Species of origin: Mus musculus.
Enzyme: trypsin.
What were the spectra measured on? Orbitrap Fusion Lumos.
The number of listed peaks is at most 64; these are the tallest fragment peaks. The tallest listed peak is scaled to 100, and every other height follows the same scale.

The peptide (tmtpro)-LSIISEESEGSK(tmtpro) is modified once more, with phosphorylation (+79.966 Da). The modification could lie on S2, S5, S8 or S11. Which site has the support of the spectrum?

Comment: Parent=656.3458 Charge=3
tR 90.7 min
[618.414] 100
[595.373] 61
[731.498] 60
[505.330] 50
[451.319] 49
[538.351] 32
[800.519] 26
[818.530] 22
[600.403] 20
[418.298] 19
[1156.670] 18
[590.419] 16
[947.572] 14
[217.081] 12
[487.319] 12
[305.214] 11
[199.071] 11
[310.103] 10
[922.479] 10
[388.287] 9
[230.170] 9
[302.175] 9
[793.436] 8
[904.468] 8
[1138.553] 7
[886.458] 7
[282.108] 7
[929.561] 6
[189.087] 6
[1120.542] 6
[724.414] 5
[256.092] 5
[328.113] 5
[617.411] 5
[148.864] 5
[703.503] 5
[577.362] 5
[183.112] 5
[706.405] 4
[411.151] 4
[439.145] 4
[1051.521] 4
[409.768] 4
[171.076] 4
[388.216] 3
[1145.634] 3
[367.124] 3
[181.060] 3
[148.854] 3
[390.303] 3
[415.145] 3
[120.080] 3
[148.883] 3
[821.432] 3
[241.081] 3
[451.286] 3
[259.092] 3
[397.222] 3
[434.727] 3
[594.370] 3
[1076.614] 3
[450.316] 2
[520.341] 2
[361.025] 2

b5+ at 818.530, b6+ at 947.572 and b7+ at 1076.614 will fit S8 but will not fit S5. S8 fits y2+ at 538.351, y3+ at 595.373 and y4+ at 724.414; the alternative, S11, fails to. For b2+ at 505.330, b3+ at 618.414 and b4+ at 731.498, S8 gives a match and placement on S2 gives none. The site is S8, and the peptide is written (tmtpro)-LSIISEES(ph)EGSK(tmtpro).

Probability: 99%
Peak assignments: int SE-CO at 189.087 | int SE-H2O at 199.071 | int SE at 217.081 | int EE-H2O at 241.081 | int EE at 259.092 | cleaved tag at 305.214 | a1+ at 390.303 | y5-H3PO4++ at 397.222 | b1+ at 418.298 | y1+ at 451.319 | b2-H2O+ at 487.319 | b2+ at 505.330 | y2-H2O+ at 520.341 | y2+ at 538.351 | y3-H2O+ at 577.362 | a3+ at 590.419 | y3+ at 595.373 | b3-H2O+ at 600.403 | b3+ at 618.414 | a4+ at 703.503 | y4-H2O+ at 706.405 | y4+ at 724.414 | b4+ at 731.498 | y5-H3PO4+ at 793.436 | b5-H2O+ at 800.519 | b5+ at 818.530 | y6-H3PO4+ at 922.479 | b6-H2O+ at 929.561 | b6+ at 947.572 | y7-H3PO4+ at 1051.521 | b7+ at 1076.614 | y8-H3PO4+ at 1138.553 | b8-H3PO4+ at 1145.634